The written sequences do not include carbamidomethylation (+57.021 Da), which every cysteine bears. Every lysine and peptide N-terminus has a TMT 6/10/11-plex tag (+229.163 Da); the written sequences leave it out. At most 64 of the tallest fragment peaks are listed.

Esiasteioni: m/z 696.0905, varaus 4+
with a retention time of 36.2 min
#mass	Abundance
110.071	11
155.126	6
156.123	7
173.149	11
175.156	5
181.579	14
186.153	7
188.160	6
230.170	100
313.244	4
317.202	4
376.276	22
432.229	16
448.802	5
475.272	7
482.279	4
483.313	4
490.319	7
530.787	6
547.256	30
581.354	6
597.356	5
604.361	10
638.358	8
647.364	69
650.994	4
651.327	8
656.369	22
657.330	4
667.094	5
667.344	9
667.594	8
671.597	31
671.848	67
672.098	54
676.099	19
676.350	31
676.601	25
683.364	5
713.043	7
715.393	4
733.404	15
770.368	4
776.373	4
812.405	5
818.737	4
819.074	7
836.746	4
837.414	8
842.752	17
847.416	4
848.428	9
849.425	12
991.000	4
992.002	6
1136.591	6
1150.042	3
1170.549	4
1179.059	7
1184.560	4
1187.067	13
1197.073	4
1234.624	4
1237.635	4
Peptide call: SDDSKS(ph)EECKDENNK (prob. 0.70); else SDDS(ph)KSEECKDENNK (prob. 0.30)
Source protein: Rho GTPase-activating protein, putative (PF3D7_1007200, Q8IJX0)
Position in protein: 469-483
Organism: Plasmodium falciparum
Precursor neutral mass: 2780.333 Da
Explained peaks under the best match:
376.276: y(1)
490.319: y(2)
604.361: y(3)
733.404: y(4)
848.428: y(5)
683.364: y(7)^2+
812.405: y(9)^2+
317.202: b(1)
432.229: b(2)
547.256: b(3)
715.393: y(4)-H2O
530.787: b(6)-H3PO4^2+
671.597: parent-H3PO4^4+
230.170: tag ion
671.848: parent-H3PO4^4+ isotope
672.098: parent-H3PO4^4+ 2nd isotope

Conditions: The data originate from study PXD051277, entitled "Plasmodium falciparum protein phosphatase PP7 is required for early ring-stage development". Taxon: Plasmodium falciparum 3D7. Saponin-lysed schizont pellets, urea lysis, LysC/trypsin digestion, TMT10plex labelling and pooling, SMOAC (TiO2 then Fe-NTA) phosphopeptide enrichment, basic reversed-phase fractionation; Orbitrap Eclipse with HCD MS2 or SPS-MS3 acquisition. The sample: strain: 3D7 DiCre PP7-HA:loxP; material: schizonts (saponin-lysed parasite pellet); medium: RPMI 1640 with Albumax II in human erythrocytes; extract: SMOAC phosphopeptide enrichment, basic reversed-phase fractionation; tmt channels: vehicle (DMSO) vs rapamycin-induced PP7 disruption, 5 each; fraction: fraction 4. The digesting enzyme was trypsin. Fragment spectra were generated by HCD and measured on Orbitrap Eclipse.